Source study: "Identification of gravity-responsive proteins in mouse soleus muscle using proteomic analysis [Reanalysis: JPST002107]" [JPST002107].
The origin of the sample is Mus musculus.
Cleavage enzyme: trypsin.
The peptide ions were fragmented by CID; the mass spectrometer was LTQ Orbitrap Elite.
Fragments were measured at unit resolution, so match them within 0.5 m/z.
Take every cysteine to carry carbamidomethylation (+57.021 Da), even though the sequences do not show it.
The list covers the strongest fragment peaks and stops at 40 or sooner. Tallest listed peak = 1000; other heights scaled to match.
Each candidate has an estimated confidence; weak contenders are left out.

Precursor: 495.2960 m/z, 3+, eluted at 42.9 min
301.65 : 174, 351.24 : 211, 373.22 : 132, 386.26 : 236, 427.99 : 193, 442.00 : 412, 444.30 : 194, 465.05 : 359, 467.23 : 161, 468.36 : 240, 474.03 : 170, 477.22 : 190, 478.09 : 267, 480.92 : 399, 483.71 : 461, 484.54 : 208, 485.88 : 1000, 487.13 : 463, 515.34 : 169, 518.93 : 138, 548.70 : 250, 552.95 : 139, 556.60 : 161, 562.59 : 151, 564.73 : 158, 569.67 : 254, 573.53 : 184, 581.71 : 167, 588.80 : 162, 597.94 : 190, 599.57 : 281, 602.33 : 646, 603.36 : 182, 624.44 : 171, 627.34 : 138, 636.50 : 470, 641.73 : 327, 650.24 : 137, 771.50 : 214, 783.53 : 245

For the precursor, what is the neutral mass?
From (m/z − 1.00728) × 3 we get 1482.866 Da.

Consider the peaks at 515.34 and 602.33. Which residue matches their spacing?
Measured gap 86.99 versus residue mass 87.03: a match to serine (S).

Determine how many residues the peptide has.
Residues: 14.

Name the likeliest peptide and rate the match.
1. VLEKVTLVSAAPEK	99%

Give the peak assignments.
351.24 -> y7²⁺, 373.22 -> y3, 442.00 -> b8²⁺, 444.30 -> y4, 515.34 -> y5, 556.60 -> b11²⁺, 602.33 -> y6, 603.36 -> y6 isotope, 636.50 -> y12²⁺, 783.53 -> b7

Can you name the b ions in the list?
b7, b8 and b11.

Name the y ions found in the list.
y3, y4, y5, y6, y7 and y12.